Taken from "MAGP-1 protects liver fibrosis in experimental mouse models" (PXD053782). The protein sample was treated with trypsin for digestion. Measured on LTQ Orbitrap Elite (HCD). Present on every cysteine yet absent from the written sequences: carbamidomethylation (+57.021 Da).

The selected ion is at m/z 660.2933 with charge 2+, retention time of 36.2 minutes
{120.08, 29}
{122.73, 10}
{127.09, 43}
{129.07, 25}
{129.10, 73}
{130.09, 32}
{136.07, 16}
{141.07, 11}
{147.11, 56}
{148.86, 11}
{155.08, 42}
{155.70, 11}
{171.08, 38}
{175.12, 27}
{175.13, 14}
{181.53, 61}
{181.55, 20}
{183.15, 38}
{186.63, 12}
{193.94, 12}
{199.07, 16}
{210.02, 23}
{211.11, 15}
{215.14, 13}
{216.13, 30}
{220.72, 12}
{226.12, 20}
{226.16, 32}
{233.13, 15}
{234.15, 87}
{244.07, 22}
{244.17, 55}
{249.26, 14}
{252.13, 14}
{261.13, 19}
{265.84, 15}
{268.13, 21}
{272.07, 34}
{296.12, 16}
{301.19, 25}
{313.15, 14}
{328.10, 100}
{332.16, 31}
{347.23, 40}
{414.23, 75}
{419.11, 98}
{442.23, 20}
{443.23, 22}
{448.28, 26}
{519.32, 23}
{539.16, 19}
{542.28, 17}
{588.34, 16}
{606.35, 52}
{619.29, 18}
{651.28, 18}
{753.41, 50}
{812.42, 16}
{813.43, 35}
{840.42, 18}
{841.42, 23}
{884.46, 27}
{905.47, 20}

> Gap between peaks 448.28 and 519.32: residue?
The gap equals 71.04 and corresponds to alanine (A), which has a residue mass of 71.04.

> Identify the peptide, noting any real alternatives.
QCM(ox)MFSATLSK
Certainty: 98%
Runners-up: none found

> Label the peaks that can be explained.
120.08 = immonium F; 129.10 = y1-H2O; 130.09 = y1-NH3; 147.11 = y1; 216.13 = y2-H2O; 234.15 = y2; 272.07 = b2-NH3; 347.23 = y3; 419.11 = b3-NH3; 448.28 = y4; 519.32 = y5; 606.35 = y6; 651.28 = precursor-H2O^2; 753.41 = y7; 884.46 = y8

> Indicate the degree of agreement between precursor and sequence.
With a calculated m/z of 660.2933, the error comes to +0.1 ppm.

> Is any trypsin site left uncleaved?
None were missed.

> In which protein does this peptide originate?
ATP-dependent RNA helicase DDX39A (Ddx39a, Q8VDW0), residues 222 to 232.

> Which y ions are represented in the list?
y1, y2, y3, y4, y5, y6, y7 and y8.